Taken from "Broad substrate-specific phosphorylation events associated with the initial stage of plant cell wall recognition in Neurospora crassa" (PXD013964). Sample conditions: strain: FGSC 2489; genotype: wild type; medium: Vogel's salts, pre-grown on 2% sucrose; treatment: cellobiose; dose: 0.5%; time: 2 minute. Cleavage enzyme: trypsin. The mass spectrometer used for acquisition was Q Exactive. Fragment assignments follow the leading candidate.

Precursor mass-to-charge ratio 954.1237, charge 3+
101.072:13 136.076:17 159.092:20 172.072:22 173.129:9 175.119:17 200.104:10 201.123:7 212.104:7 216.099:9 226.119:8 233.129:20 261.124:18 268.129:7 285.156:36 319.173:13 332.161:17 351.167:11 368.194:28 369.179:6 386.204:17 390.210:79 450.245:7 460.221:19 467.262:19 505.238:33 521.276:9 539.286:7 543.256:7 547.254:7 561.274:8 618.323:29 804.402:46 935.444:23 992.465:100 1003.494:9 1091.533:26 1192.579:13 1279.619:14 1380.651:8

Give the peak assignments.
{"175.119": "y1", "319.173": "y3", "390.210": "y4", "505.238": "y5", "618.323": "y6", "804.402": "y7", "935.444": "y8", "992.465": "y9", "1091.533": "y10", "1192.579": "y11", "1279.619": "y12", "1380.651": "y13", "172.072": "b2", "285.156": "b3", "386.204": "b4", "268.129": "b3-NH3", "368.194": "b4-H2O", "369.179": "b4-NH3", "467.262": "b5-H2O", "539.286": "b6-NH3", "1003.494": "b10-H2O", "173.129": "internal-TV-CO", "200.104": "internal-AQ", "201.123": "internal-TV", "216.099": "internal-SQ", "233.129": "internal-PY-CO", "261.124": "internal-PY", "332.161": "internal-PYA", "460.221": "internal-PYAQ", "101.072": "imm. Q", "136.076": "imm. Y", "159.092": "imm. W"}

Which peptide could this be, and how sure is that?
NGLTVASQYSPYAQTSTVGMWIDAGSR [very strong]

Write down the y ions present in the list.
y1, y3, y4, y5, y6, y7, y8, y9, y10, y11, y12 and y13.

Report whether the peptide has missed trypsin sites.
No missed cleavages.

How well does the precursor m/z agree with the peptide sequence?
The m/z should be 954.1239 in theory, so the error is -0.2 ppm.

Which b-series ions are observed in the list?
b2, b3 and b4.